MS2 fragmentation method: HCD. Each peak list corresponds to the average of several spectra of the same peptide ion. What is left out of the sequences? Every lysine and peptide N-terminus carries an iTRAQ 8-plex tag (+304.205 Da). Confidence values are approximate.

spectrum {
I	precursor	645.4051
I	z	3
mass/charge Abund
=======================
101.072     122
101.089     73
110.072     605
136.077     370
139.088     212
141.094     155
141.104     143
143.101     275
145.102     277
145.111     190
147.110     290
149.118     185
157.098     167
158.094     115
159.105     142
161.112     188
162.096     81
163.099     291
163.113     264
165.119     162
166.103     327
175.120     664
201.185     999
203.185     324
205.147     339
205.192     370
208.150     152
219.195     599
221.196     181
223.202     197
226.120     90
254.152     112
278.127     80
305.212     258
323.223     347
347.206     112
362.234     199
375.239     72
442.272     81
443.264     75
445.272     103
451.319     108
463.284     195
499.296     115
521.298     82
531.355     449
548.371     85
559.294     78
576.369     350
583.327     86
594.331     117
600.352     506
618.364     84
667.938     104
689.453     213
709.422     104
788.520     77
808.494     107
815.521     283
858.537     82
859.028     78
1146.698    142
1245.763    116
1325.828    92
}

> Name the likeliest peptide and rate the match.
1. GTLIVNKPQSLR, 99%

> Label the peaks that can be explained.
{"y1": 175.120, "y3": 375.239, "y5": 600.352, "y7": 1146.698, "y8": 1245.763, "b1": 362.234, "b2": 463.284, "b3": 576.369, "b4": 689.453, "b5": 788.520, "b7^2": 667.938, "y1-NH3": 158.094, "y5-NH3": 583.327, "b2-H2O": 445.272, "a3": 548.371, "imm(Q)": 101.072, "tag ion": 305.212}

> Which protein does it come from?
Glutathione synthetase (gshB, P04425), residues 109 to 120.

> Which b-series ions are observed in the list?
b1, b2, b3, b4, b5 and b7.

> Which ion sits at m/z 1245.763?
What appears at m/z 1245.763 is y8, namely the last 8 residues (VNKPQSLR), charge 1+.